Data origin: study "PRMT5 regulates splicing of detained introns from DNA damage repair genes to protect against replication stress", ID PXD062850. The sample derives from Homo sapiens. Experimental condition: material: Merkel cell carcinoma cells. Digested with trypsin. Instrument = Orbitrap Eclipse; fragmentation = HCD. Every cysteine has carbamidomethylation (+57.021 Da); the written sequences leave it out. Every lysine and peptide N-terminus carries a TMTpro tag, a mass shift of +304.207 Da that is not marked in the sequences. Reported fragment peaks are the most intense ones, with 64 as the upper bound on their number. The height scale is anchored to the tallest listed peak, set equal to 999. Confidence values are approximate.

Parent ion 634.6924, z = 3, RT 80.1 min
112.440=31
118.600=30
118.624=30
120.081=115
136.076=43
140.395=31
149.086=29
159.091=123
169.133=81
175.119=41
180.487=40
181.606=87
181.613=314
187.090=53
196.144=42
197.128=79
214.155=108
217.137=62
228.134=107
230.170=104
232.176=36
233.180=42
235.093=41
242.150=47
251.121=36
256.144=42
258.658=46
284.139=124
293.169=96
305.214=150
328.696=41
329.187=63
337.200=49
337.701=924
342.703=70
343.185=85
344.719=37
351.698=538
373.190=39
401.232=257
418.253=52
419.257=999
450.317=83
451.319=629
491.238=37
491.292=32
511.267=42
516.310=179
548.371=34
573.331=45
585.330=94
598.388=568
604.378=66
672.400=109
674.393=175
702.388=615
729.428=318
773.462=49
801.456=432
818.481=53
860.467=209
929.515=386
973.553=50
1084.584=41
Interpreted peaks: {"y1 +K": 451.319, "y2 +F": 598.388, "y3 +M": 729.428, "y4 +M": 860.467, "y5 +I": 973.553, "b1 +N": 419.257, "b2 +P": 516.310, "b3 +W": 702.388, "b4 +V": 801.456, "b5 +Q": 929.515, "y6-17": 1084.584, "a3": 674.393, "a4": 773.462, "internal-QI-28": 214.155, "internal-VQ": 228.134, "internal-QI": 242.150, "internal-PW-28": 256.144, "internal-PW": 284.139, "internal-QIM": 373.190, "internal-PWVQ": 511.267, "F immonium": 120.081, "W immonium": 159.091, "cleaved tag": 305.214}
Best hit: NPWVQIMMFK, 99%
Chemical formula: C77[13C]14H142N16[15N]4O19S2
Error: +0.1 ppm
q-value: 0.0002
Residues the ladder does not order: none